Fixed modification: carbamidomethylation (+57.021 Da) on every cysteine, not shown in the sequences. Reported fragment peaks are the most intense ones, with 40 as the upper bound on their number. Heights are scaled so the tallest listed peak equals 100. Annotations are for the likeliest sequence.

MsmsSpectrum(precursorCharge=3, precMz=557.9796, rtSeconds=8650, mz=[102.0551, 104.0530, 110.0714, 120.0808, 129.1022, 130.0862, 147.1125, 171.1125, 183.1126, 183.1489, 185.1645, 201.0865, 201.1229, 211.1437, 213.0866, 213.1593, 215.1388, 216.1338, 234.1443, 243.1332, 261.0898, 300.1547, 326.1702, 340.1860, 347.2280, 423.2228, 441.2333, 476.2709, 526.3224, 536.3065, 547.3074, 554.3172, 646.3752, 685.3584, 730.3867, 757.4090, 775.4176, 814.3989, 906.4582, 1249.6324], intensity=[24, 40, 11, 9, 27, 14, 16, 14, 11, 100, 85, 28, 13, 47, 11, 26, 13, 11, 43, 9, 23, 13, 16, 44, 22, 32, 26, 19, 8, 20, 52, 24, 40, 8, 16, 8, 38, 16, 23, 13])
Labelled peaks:
147.1125	y1
234.1443	y2
347.2280	y3
476.2709	y4
547.3074	y5
646.3752	y6
775.4176	y7
906.4582	y8
1249.6324	y11
730.3867	y13^2+
213.1593	b2
129.1022	y1-18
130.0862	y1-17
216.1338	y2-18
757.4090	y7-18
185.1645	a2
171.1125	int. VA
183.1126	int. LS-18
183.1489	int. PI-28
201.0865	int. AE
201.1229	int. LS
211.1437	int. PI
215.1388	int. TL
243.1332	int. IE
261.0898	int. ME
300.1547	int. EVA
340.1860	int. PIE
441.2333	int. PIET
554.3172	int. PIETL
685.3584	int. PIETLM
102.0551	E immonium
104.0530	M immonium
Plausible peptides:
- LVPIETLMEVAELSK | confident
Modifications: none
Molecular formula: C75H130N16O24S
Calculated mass: 1670.9165 Da
Mass error: +0.3 ppm
Cleavages seen: 10 of 14
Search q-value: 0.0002
Source protein: Zinc finger, C2H2 type family protein (Bma-sphk-1, A0A4E9FSF3)
Location: 456-470
Order taken from the database: L1-V2, P3-I4, E5-L7

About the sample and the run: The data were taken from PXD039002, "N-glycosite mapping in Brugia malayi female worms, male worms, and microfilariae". The sample was sourced from Brugia malayi. The sample: material: microfilariae; time: microfilariae; treatment: PNGase F deglycosylation in 18O water; extract: total tryptic peptides (no enrichment). The protease here was trypsin. Instrument: Q Exactive (fragmentation by HCD).